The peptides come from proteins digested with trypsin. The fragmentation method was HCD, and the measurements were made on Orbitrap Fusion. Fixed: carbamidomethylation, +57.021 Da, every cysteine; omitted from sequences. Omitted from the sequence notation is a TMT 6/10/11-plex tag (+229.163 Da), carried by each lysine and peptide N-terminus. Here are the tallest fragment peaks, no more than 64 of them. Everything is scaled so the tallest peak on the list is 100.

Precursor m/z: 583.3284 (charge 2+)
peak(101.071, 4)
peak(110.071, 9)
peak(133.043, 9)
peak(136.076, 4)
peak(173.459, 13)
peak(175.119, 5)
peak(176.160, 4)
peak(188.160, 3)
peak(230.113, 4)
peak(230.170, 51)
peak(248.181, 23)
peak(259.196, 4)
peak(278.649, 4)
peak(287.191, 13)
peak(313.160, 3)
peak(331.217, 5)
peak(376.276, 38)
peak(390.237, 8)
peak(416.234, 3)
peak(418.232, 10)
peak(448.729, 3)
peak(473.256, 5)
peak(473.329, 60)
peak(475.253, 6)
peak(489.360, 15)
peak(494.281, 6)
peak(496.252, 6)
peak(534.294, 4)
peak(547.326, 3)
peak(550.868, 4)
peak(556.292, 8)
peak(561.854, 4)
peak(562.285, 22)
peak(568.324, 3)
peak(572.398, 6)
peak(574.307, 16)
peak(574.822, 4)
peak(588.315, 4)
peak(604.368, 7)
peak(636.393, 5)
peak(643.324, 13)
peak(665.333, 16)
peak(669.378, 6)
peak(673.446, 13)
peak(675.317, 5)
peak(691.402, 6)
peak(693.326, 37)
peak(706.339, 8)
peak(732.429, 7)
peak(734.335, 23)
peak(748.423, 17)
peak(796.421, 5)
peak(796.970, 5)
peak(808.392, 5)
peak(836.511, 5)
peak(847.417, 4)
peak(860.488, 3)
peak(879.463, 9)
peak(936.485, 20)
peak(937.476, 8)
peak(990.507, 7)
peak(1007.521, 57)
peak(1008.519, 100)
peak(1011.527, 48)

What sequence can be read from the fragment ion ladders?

With a charge of 2+, the precursor at m/z 583.3284 amounts to 1164.642 Da as a neutral molecule.

y series, read from the C-terminus, starting from water plus a proton (19.018):
y1 376.276: +357.258 = K(+229.16)
y2 473.329: +97.053 = P
y3 604.368: +131.039 = M
y4 691.402: +87.034 = S
y5 748.423: +57.021 = G
y6 879.463: +131.040 = M
Taking the last y ion from MH+ leaves 286.19 = G with the terminal +229.16

From the N-terminus, the b series, with one proton (1.007) as its origin:
b1 287.191: +286.184 = G with the terminal +229.16
b2 418.232: +131.041 = M
b3 475.253: +57.021 = G
b4 562.285: +87.032 = S
b5 693.326: +131.041 = M
What remains between the final b ion and the whole peptide (MH+, less water)? 454.31 = a gap (could be K(+229.16) + P, in either order)

The matched peptide reads GMGSMPK and has a calculated mass of 1164.640 Da.

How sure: 99%
Fragment matches: intact tag at 230.17 | a(1) at 259.20 | b(1) at 287.19 | y(1) at 376.28 | a(2) at 390.24 | b(2) at 418.23 | y(2) at 473.33 | b(3) at 475.25 | a(4) at 534.29 | b(4) at 562.29 | y(3) at 604.37 | a(5) at 665.33 | b(5)-H2O at 675.32 | y(4) at 691.40 | b(5) at 693.33 | y(5) at 748.42 | y(6) at 879.46